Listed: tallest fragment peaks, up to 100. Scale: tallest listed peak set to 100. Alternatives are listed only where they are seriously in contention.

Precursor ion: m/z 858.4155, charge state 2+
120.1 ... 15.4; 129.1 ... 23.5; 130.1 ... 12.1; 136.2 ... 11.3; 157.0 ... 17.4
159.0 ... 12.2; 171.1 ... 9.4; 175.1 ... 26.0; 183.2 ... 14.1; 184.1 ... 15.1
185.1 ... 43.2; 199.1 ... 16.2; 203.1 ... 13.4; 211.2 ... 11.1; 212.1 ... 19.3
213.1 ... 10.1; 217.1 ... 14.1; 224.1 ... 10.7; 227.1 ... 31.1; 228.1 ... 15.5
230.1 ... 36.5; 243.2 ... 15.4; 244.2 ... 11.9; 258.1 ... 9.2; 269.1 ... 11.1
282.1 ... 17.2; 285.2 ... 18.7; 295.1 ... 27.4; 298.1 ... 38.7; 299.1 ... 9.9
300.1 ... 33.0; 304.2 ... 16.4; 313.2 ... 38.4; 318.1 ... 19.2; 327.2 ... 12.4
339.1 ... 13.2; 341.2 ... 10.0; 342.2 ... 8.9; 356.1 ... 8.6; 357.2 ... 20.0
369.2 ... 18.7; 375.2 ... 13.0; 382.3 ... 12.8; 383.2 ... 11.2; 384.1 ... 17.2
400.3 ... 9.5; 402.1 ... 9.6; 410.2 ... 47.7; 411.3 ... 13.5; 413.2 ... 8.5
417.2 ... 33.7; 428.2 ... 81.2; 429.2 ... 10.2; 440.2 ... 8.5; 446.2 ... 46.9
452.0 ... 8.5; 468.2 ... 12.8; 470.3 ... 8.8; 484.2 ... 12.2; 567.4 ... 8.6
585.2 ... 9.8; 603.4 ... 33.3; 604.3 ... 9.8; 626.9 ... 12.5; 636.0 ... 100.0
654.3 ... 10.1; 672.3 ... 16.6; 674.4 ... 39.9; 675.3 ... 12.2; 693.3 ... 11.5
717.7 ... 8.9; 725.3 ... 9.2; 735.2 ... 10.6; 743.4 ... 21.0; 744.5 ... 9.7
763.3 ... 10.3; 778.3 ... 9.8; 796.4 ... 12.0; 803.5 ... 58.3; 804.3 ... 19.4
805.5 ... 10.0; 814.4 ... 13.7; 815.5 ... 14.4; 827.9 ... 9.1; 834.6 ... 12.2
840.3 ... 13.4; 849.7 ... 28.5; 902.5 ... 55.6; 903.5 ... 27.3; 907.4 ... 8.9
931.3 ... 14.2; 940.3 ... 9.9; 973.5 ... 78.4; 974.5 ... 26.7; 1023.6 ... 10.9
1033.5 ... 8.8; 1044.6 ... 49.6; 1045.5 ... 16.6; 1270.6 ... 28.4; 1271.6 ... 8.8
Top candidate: AGTTDPEAAVEAWLER
Confidence in the match: 0.99
Modifications: none | Molecular formula: C74H114N20O27 | Calculated mass: 1714.8162 Da | Mass error: +0.1 ppm | Bond coverage: 13 of 15 | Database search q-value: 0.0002 | Protein: NAD-glutamate dehydrogenase (N4G62_04410, A0ABU5LNH3) | Precursor neutral mass: 1714.816 Da
What each peak is: {"y1 +R": 175.1, "y2 +E": 304.2, "y3 +L": 417.2, "y4 +W": 603.4, "y5 +A": 674.4, "y6 +E": 803.5, "y7 +V": 902.5, "y8 +A": 973.5, "y9 +A": 1044.6, "y11 +PE": 1270.6, "y11(2+)": 636.0, "y12(2+) +D": 693.3, "b2 +AG": 129.1, "b3 +T": 230.1, "b5 +TD": 446.2, "b7 +PE": 672.3, "b8 +A": 743.4, "b9 +A": 814.4, "b3-H2O": 212.1, "b4-H2O": 313.2, "b5-H2O": 428.2, "b7-H2O": 654.3, "b8-H2O": 725.3, "b9-H2O": 796.4, "prec-H2O(2+)": 849.7, "W immonium": 159.0, "b5-H2O M+1": 429.2, "y4 M+1": 604.3, "y5 M+1": 675.3, "b8 M+1": 744.5, "y6 M+1": 804.3, "y7 M+1": 903.5, "y8 M+1": 974.5, "y9 M+1": 1045.5, "y11 M+1": 1271.6}

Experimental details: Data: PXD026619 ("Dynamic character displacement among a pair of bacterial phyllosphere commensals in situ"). The study's record names Rhizobium sp. Leaf68 and Sphingomonas sp. Leaf257. Digestion enzyme: trypsin. Note that the data were acquired on Orbitrap Fusion with HCD fragmentation. The fragment scans are low resolution (about ±0.5 m/z).